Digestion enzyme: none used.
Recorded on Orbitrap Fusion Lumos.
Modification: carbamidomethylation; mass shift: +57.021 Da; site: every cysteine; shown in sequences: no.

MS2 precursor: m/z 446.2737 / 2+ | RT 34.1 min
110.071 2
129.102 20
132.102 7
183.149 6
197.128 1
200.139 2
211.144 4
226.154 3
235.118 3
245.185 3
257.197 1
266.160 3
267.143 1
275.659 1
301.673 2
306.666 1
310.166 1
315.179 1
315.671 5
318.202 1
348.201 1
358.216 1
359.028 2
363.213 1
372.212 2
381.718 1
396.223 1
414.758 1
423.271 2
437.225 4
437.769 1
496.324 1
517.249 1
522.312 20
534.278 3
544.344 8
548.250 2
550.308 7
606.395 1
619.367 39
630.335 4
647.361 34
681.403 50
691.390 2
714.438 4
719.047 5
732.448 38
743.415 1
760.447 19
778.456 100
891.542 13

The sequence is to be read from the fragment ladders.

The precursor's neutral mass is 890.533 Da, given m/z 446.2737 and charge 2+.

y series, read from the C-terminus, starting from water plus a proton (19.018):
y1 132.102: +113.084 = L/I
y2 245.185: +113.083 = L/I
y? 544.344: +299.159 = maybe L/I + W; order not shown
y? 681.403: +137.059 = H
y? 778.456: +97.053 = P
Beyond the last y ion, up to the whole peptide (MH+): 113.08 = L/I

b series read N-terminus first; origin at a proton (1.007):
b2 211.144: +210.137 = maybe L/I + P; order not shown
b3 348.201: +137.057 = H
b? 647.361: +299.160 = maybe L/I + W; order not shown
b? 760.447: +113.086 = L/I
End of the b ladder to MH+ - H2O: 113.08 = L/I

So far the sequence reads LPH<299.160>LL, with masses in place of the unread parts. Leu and Ile weigh the same, so both are written L.

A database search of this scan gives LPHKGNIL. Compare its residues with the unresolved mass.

KGN weighs 299.159, for the gap of 299.160.
Total: 890.534 Da calculated, 890.533 Da from the precursor.

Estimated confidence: probable
Annotated peaks: 110.071 Imm-H, 132.102 y1, 183.149 a2, 211.144 b2, 235.118 int(PH), 245.185 y2, 266.160 int(HK), 315.179 b6-H2O^2+, 315.671 b6-NH3^2+, 348.201 b3, 363.213 int(PHK), 372.212 b7-NH3^2+, 437.225 int(HKGN), 534.278 int(PHKGN), 544.344 y5, 619.367 a6, 630.335 b6-NH3, 647.361 b6, 681.403 y6, 732.448 a7, 743.415 b7-NH3, 760.447 b7, 778.456 y7, 891.542 parent